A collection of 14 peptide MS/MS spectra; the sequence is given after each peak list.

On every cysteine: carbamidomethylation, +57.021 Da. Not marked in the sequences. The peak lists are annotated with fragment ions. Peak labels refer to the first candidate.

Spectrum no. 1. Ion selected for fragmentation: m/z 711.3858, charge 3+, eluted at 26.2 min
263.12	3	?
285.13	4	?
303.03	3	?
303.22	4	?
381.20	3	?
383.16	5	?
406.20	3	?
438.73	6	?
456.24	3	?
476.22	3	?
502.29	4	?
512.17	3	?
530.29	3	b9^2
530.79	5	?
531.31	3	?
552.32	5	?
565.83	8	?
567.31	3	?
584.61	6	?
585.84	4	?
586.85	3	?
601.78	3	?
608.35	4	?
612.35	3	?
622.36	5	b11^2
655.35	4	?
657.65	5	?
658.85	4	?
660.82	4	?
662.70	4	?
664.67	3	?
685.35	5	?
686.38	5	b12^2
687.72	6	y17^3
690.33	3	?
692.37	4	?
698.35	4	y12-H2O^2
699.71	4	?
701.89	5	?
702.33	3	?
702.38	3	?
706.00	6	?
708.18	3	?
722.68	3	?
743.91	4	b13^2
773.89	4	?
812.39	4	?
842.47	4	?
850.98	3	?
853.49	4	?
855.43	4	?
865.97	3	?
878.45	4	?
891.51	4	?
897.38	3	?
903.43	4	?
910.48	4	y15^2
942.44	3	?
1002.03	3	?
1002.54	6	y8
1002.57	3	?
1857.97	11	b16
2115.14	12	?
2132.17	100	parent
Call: ALQHLRENPALQDEIEKK
Probability: 90%
Other possibilities: none in contention

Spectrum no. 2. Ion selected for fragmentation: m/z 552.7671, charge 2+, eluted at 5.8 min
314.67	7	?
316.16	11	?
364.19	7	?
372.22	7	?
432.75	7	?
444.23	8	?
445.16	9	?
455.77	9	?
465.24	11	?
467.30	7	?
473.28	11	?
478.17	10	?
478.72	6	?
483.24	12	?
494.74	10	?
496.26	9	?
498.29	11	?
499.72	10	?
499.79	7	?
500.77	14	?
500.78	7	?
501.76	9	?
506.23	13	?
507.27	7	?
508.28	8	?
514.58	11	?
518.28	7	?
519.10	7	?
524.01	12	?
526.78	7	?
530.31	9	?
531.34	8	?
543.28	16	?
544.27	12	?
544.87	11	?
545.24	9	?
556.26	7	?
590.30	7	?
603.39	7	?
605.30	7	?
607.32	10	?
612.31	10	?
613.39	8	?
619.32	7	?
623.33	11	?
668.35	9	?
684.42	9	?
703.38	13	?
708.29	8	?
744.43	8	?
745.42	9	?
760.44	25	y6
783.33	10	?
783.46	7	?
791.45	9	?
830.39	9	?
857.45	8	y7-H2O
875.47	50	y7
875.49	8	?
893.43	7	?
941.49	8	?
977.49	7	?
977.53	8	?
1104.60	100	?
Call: NDDETLKNR
Probability: 90%
Other possibilities: none in contention

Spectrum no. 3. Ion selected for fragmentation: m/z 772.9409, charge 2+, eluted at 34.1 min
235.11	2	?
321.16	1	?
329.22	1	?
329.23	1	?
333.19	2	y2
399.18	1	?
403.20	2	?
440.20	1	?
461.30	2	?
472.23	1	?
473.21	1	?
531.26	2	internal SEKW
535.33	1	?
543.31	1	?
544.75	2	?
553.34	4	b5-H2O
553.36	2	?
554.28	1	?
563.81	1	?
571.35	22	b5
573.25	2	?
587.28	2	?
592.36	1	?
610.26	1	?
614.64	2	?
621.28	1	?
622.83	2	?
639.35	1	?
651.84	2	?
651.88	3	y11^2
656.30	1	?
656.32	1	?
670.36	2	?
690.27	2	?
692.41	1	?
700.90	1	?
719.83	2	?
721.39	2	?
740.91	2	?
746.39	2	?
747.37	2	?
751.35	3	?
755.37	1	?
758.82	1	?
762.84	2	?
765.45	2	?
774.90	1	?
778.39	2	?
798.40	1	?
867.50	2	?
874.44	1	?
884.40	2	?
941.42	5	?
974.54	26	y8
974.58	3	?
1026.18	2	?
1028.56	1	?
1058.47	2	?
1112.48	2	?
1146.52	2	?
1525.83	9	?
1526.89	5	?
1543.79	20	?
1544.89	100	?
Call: EISKIPSLSEKWK
Probability: 90%
Other possibilities: none in contention

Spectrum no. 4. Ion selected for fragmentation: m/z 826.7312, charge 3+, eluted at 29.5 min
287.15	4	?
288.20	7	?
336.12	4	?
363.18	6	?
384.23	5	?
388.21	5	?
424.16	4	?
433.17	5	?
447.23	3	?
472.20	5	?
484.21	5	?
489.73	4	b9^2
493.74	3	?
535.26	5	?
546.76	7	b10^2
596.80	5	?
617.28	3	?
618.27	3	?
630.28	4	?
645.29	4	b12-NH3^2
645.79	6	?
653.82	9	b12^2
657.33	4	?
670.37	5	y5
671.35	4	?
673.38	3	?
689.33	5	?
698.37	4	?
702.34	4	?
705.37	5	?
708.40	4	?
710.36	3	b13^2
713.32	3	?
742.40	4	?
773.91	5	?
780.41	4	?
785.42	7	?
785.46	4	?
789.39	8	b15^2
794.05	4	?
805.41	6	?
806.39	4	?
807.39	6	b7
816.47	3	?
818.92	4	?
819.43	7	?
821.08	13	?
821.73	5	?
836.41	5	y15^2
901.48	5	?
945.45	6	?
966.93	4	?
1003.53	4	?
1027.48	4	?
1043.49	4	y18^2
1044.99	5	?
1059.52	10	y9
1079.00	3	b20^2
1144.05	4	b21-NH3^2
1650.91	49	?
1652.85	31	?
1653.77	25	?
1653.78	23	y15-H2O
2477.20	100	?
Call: VGVHHYNGNNVDLGTACGKYFR
Probability: 90%
Other possibilities: none in contention

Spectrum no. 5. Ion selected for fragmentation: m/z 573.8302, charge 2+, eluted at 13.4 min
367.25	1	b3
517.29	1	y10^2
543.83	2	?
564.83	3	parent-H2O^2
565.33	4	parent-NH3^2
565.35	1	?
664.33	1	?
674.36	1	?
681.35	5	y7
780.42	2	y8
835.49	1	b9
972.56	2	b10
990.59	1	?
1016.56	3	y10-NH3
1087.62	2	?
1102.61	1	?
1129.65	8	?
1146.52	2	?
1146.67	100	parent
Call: IPRVPGGGTHR
Probability: 90%
Other possibilities: none in contention

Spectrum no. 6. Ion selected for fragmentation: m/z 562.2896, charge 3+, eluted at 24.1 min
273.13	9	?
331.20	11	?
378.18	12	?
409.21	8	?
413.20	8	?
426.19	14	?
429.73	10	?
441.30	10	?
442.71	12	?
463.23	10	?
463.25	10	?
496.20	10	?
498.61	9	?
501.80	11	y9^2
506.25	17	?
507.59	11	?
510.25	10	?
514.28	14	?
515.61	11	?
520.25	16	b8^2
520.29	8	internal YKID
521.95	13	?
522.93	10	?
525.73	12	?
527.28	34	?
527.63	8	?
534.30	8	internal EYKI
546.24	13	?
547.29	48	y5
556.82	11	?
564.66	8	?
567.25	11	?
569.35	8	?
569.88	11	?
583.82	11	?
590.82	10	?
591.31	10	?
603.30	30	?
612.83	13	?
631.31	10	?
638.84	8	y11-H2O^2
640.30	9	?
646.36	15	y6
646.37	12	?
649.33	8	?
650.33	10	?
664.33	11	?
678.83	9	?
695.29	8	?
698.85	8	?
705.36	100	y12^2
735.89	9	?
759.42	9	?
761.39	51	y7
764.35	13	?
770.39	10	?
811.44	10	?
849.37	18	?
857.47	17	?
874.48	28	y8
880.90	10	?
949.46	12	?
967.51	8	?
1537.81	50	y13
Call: FKDEYKIDVSQNAK
Probability: 90%
Other possibilities: none in contention

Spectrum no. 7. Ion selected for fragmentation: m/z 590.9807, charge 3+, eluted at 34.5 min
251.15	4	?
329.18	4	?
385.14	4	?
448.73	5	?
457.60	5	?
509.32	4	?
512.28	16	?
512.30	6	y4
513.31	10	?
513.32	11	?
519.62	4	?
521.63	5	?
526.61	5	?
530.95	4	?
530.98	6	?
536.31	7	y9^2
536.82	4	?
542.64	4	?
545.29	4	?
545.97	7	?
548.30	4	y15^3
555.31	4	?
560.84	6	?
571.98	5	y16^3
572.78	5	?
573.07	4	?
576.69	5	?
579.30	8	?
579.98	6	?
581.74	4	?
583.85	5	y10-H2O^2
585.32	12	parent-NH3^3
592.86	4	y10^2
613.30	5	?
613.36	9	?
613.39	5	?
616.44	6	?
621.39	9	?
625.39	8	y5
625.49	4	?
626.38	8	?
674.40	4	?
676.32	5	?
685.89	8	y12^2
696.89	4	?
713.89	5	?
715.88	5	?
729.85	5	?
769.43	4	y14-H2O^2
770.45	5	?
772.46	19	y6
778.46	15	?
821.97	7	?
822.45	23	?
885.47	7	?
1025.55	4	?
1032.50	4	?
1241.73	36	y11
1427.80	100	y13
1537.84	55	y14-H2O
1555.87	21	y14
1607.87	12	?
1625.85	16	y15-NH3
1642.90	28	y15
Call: GASQGEGLGNKFLSHIR
Probability: 90%
Other possibilities: none in contention

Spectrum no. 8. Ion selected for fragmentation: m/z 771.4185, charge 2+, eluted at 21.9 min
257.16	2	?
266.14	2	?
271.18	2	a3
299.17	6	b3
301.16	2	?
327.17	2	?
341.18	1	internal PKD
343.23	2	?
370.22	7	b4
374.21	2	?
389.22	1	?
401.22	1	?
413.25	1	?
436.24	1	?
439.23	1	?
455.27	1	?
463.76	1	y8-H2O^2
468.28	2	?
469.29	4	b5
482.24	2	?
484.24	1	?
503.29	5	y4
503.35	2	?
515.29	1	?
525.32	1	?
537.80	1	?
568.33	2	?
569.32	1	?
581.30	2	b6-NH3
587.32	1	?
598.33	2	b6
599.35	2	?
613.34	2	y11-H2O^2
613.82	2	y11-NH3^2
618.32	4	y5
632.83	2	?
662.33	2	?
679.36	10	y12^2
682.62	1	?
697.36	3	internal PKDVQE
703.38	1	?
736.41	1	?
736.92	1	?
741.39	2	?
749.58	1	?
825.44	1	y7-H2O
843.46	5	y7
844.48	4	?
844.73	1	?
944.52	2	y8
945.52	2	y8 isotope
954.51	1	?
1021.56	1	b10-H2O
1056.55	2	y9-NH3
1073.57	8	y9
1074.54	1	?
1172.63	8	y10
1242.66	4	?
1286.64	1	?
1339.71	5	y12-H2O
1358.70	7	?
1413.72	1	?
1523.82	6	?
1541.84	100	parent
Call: ALNAVETPKDVQEK
Probability: 90%
Other possibilities: none in contention

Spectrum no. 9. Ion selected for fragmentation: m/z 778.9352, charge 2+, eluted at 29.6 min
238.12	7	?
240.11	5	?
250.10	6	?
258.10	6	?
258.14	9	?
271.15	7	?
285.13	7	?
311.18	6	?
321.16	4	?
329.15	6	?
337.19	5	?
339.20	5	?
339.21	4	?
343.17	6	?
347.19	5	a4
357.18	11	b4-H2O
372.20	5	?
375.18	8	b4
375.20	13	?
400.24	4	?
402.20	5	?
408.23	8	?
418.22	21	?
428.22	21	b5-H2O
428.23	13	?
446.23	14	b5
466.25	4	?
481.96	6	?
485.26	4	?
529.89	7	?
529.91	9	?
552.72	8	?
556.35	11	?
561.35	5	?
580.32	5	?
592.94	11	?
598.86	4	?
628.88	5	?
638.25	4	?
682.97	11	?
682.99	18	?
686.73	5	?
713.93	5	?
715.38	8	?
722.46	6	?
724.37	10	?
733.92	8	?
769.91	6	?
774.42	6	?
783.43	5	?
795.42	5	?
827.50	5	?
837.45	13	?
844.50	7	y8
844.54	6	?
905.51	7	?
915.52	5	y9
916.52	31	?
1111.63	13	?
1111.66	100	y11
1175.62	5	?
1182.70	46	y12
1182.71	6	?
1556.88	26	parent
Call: STSVAPVAANVGDLKK
Probability: 90%
Other possibilities: none in contention

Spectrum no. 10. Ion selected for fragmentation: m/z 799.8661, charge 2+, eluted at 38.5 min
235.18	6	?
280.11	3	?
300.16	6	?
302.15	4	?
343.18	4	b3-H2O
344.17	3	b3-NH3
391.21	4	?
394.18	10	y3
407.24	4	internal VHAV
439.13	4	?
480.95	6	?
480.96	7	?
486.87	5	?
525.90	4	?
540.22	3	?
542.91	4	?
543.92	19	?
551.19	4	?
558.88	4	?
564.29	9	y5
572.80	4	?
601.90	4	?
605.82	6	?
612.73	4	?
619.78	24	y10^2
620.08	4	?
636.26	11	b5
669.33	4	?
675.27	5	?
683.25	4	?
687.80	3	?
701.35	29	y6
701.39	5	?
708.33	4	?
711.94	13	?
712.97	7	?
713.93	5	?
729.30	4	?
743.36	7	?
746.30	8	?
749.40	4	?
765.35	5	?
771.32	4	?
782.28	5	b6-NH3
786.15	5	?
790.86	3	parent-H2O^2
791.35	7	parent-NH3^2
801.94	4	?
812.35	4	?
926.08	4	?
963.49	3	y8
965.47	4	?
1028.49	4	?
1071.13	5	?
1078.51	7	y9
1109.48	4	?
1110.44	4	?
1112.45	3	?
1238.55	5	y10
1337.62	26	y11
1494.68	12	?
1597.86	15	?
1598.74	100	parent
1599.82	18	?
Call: NFVCDYVHAVCSK
Probability: 90%
Other possibilities: none in contention

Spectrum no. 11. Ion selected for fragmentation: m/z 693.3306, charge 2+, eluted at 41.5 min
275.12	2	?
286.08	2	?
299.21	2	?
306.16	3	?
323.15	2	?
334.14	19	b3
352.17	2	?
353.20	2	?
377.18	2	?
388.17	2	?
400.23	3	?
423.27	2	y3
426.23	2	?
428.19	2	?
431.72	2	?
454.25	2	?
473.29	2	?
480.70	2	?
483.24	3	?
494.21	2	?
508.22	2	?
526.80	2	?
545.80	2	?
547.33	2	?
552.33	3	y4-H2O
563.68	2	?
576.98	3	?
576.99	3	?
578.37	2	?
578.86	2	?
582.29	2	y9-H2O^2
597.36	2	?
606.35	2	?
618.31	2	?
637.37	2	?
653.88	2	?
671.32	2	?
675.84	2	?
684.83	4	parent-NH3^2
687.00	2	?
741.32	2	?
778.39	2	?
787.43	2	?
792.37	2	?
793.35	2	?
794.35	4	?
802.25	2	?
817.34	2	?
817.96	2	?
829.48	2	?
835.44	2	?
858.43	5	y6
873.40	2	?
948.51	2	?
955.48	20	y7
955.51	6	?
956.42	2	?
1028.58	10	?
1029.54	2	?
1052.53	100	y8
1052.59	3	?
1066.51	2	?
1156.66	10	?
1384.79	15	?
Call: FGEPPCQFYLK
Probability: 90%
Other possibilities: none in contention

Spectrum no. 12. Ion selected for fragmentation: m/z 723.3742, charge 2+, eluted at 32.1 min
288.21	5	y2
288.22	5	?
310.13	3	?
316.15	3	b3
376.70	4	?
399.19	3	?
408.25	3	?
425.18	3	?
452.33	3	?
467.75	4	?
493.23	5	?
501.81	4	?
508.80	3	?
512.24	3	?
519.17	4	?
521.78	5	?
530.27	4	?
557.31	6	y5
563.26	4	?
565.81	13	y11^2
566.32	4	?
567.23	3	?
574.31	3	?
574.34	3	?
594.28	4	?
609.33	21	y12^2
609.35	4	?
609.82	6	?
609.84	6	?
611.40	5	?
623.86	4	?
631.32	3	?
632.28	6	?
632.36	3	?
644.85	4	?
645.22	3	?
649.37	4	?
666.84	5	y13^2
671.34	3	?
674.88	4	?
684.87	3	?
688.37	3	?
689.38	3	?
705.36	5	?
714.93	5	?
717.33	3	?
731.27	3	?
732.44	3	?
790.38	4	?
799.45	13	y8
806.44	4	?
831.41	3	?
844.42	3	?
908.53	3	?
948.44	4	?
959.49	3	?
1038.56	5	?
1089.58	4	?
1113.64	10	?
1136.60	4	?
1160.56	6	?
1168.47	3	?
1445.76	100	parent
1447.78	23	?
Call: LDSPFSGGKPGDLR
Probability: 90%
Other possibilities: none in contention

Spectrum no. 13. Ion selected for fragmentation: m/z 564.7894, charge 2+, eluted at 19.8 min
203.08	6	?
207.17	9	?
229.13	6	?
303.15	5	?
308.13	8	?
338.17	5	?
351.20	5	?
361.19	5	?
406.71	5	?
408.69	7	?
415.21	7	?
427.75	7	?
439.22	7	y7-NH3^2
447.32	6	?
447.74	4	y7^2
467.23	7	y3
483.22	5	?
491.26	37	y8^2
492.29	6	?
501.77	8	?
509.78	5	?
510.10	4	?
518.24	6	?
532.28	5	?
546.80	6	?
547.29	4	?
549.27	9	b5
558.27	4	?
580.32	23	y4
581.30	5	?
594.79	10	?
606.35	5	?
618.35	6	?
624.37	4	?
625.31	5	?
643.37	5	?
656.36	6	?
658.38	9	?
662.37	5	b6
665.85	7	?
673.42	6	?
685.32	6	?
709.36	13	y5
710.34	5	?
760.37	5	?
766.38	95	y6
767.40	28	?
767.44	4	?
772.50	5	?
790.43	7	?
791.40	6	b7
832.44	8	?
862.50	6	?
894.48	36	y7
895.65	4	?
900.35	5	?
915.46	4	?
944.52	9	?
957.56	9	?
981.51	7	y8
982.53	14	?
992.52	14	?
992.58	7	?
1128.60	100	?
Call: FSKGELEYR
Probability: 99%
Other possibilities: none in contention

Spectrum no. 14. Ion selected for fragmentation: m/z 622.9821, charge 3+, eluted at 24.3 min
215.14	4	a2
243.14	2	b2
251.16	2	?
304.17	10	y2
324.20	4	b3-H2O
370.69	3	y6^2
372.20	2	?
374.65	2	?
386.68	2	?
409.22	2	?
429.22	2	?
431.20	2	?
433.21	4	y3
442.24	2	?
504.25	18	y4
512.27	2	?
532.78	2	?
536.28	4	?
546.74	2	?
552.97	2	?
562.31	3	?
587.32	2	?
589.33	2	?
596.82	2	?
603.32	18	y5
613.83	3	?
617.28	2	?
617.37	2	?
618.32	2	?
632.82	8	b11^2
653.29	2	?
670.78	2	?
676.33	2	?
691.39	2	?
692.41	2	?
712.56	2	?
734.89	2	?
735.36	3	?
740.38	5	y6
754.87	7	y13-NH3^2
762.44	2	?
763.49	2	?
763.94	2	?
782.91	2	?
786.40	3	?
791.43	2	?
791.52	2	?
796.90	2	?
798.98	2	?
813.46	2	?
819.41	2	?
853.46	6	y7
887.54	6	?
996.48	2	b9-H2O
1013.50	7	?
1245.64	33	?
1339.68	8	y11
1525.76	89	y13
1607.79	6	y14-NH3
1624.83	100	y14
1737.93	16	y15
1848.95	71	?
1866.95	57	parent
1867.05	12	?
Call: EIVGENTRDIHVAEER
Probability: 99%
Other possibilities: none in contention

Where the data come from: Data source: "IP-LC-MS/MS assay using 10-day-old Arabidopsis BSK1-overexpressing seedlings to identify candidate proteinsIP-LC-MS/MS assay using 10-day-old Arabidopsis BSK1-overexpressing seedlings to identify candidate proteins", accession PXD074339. The biological source of the sample is Arabidopsis thaliana. Sample details: material: seedlings; time: 10 days; extract: anti-GFP immunoprecipitation. Proteins were digested with trypsin. Instrument: timsTOF Pro; fragmentation: CID.